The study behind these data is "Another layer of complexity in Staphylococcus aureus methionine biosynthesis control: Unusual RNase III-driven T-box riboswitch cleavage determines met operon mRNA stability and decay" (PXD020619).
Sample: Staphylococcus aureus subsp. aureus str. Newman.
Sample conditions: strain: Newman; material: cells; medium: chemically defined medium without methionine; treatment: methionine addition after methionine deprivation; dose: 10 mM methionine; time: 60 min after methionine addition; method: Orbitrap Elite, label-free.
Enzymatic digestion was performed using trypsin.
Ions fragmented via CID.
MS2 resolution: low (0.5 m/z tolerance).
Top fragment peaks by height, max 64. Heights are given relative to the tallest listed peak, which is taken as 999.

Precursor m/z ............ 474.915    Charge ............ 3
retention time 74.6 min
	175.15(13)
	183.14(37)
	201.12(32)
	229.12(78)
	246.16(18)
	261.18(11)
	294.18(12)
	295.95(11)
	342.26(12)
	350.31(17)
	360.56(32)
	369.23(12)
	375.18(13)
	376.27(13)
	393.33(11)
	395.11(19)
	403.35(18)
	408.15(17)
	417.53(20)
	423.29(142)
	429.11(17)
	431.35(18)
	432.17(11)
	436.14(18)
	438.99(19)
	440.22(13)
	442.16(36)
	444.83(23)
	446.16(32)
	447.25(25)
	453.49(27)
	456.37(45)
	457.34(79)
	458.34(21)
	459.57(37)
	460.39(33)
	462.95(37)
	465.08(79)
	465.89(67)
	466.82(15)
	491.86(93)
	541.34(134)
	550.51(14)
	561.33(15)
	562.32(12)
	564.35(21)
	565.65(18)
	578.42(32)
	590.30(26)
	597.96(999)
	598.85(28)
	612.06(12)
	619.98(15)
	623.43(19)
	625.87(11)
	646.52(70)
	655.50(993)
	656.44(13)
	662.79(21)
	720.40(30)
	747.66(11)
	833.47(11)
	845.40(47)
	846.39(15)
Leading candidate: IDLVHPDELM[Oxidation]PK, confident, 99%
Modified residues: oxidation on M10
Formula: C63H103N15O20S
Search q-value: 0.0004
Taxon: Staphylococcus aureus
Measured neutral mass: 1421.723 Da
Fragment annotation: 845.40: y7, 491.86: y8++, 541.34: y9++, 597.96: y10++, 655.50: y11++, 229.12: b2, 578.42: b5, 590.30: b10++, 201.12: a2, 423.29: y7++ or b4-H2O, 846.39: y7 M+1